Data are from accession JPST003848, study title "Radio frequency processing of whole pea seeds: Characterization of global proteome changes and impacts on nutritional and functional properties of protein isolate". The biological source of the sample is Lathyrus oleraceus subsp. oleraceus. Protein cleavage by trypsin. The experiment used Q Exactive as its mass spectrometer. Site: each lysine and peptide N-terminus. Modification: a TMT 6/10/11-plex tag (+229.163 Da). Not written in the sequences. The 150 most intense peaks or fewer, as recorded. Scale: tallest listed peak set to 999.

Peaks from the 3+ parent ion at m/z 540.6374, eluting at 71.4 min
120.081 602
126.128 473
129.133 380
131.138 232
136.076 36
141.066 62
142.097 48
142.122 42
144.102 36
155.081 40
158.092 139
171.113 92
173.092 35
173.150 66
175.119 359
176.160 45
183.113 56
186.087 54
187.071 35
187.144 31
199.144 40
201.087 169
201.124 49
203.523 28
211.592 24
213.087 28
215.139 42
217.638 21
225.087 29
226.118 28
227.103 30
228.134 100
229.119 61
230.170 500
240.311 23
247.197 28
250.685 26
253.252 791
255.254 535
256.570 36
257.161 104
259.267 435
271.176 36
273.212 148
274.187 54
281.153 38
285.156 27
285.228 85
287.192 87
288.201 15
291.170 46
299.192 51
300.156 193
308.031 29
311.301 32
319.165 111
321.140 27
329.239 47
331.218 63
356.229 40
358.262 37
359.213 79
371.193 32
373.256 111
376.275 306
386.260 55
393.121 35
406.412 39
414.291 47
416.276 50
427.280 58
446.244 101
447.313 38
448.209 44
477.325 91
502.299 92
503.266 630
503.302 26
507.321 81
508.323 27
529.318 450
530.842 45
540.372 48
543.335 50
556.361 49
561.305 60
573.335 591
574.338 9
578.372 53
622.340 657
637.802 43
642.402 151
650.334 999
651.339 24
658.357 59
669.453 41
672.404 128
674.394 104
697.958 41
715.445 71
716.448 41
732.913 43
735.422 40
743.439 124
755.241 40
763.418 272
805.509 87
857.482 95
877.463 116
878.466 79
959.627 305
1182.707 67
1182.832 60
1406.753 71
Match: ESGFLNAVAEVVR - confident
Modifications: only the fixed ones
Calculated mass: 1618.8882 Da
Mass error: +1.4 ppm
Explained intensity: 56%
Backbone bonds with an ion: 12 of 12
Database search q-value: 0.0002
Precursor neutral mass: 1618.890 Da
Assigned peaks: 175.119 y1+, 274.187 y2+, 373.256 y3+, 502.299 y4+, 573.335 y5+, 672.404 y6+, 743.439 y7+, 857.482 y8+, 359.213 b1+, 446.244 b2+, 503.266 b3+, 650.334 b4+, 763.418 b5+, 877.463 b6+, 158.092 y1-NH3+, 257.161 y2-NH3+, 356.229 y3-NH3+, 622.340 y12-H2O++, 331.218 a1+, 735.422 a5+, 171.113 internal-AV, 173.092 internal-AE-CO, 186.087 internal-NA, 199.144 internal-VV, 201.087 internal-AE, 201.124 internal-EV-CO, 228.134 internal-LN, 229.119 internal-EV, 285.156 internal-NAV, 300.156 internal-VAE, 371.193 internal-AVAE, 120.081 immonium F, 230.170 tag ion, 126.128 reporter, 129.133 reporter, 131.138 reporter, 503.302 y4+ M+1, 574.338 y5+ M+1, 651.339 b4+ M+1, 878.466 b6+ M+1